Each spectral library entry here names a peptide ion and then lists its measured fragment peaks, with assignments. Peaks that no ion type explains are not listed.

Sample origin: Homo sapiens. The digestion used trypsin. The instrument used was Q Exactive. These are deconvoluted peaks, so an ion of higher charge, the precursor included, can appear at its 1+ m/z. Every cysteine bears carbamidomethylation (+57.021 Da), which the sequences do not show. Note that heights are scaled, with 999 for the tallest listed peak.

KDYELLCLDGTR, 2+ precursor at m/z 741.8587
226.118	20	b2-H2O
227.101	31	b2-NH3
244.129	64	b2
333.188	206	y3
448.213	28	y4
561.297	35	y5
721.328	153	y6
733.345	37	p-NH3^2
762.393	17	b6
834.416	121	y7
922.424	17	b7
947.491	124	y8
1076.536	64	y9
1150.535	24	b9
1239.615	114	y10
1354.631	113	y11
1482.720	999	p
Estimated probability: 90%